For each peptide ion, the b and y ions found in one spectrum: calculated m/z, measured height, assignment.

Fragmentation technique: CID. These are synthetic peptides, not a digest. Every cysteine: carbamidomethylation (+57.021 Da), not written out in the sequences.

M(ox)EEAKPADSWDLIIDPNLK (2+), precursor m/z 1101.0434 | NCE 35
406.128:41 <b3>
471.293:546 <y4>
477.165:82 <b4>
586.320:93 <y5>
605.260:31 <b5>
699.404:82 <y6>
773.350:10 <b7>
798.917:21 <y14++>
812.488:62 <y7>
862.965:62 <y15++>
865.901:10 <b15++>
888.377:216 <b8>
898.483:103 <y16++>
925.572:216 <y8>
963.004:51 <y17++>
975.409:21 <b9>
1027.526:62 <y18++>
1040.599:62 <y9>
1161.488:21 <b10>
1226.678:31 <y10>
1276.515:144 <b11>
1313.710:340 <y11>
1389.599:62 <b12>
1428.737:51 <y12>
1499.774:31 <y13>
1502.683:113 <b13>
1596.827:999 <y14>
1615.767:165 <b14>
1724.922:31 <y15>
1730.794:834 <b15>
1795.959:21 <y16>

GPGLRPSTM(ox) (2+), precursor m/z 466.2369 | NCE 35
155.081:100 <b2>
166.053:270 <y1>
212.103:110 <b3>
267.101:120 <y2>
325.187:220 <b4>
354.133:10 <y3>
383.714:70 <b8++>
389.200:50 <y7++>
437.726:390 <y8++>
451.186:899 <y4>
481.288:999 <b5>
578.341:30 <b6>
607.287:819 <y5>
665.373:130 <b7>
720.371:120 <y6>
766.421:569 <b8>
777.392:599 <y7>

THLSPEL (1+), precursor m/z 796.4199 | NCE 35
239.114:130 <b2>
261.145:20 <y2>
352.198:430 <b3>
358.197:360 <y3>
439.230:999 <b4>
445.229:200 <y4>
536.283:60 <b5>
558.313:120 <y5>
665.325:290 <b6>
695.372:50 <y6>

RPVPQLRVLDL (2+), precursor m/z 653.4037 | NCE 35
254.161:10 <b2>
353.230:31 <b3>
424.267:62 <b7++>
473.801:31 <b8++>
477.293:21 <y8++>
530.343:83 <b9++>
575.353:21 <y10++>
578.341:94 <b5>
587.856:999 <b10++>
615.382:42 <y5>
691.425:21 <b6>
856.525:52 <y7>
953.578:62 <y8>
1052.646:10 <y9>
1149.699:125 <y10>

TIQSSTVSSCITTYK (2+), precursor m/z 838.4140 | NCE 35
310.176:70 <y2>
343.198:30 <b3>
411.224:230 <y3>
430.230:40 <b4>
512.271:539 <y4>
517.262:70 <b5>
529.763:10 <y9++>
618.309:70 <b6>
623.803:20 <y11++>
625.356:140 <y5>
717.378:160 <b7>
731.348:609 <y13++>
785.386:340 <y6>
787.890:20 <y14++>
804.410:110 <b8>
872.418:350 <y7>
891.442:60 <b9>
959.450:999 <y8>
1051.472:70 <b10>
1058.519:260 <y9>
1159.566:310 <y10>
1164.557:270 <b11>
1246.598:140 <y11>
1265.604:230 <b12>
1333.630:250 <y12>
1366.652:70 <b13>
1461.689:40 <y13>
1529.715:60 <b14>

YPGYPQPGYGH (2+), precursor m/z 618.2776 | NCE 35
213.098:25 <y2>
261.123:25 <b2>
318.145:175 <b3>
378.177:75 <y7++>
481.208:300 <b4>
530.236:475 <y5>
536.746:350 <y10++>
706.320:175 <b6>
755.347:999 <y7>
918.410:50 <y8>
975.432:150 <y9>
1023.457:50 <b9>
1080.479:100 <b10>

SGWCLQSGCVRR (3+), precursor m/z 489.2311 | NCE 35
324.174:30 <y5++>
331.220:140 <y2>
367.690:70 <y6++>
430.288:20 <y3>
431.719:130 <y7++>
568.277:999 <y9++>
604.255:30 <b5>
661.316:360 <y10++>
689.827:110 <y11++>
732.313:10 <b6>
734.373:10 <y6>

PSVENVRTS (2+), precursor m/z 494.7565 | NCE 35
185.092:347 <b2>
207.098:14 <y2>
284.160:139 <b3>
363.199:375 <y3>
391.711:333 <b7++>
402.714:28 <y7++>
413.203:402 <b4>
442.235:458 <b8++>
446.230:83 <y8++>
462.267:444 <y4>
527.246:42 <b5>
576.310:763 <y5>
626.314:139 <b6>
705.353:958 <y6>
782.416:83 <b7>
804.421:999 <y7>
891.453:611 <y8>

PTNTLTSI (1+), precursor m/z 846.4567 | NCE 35
313.151:338 <b3>
414.198:400 <b4>
527.282:999 <b5>
534.313:31 <y5>
628.330:983 <b6>
648.356:92 <y6>
715.362:707 <b7>
749.404:46 <y7>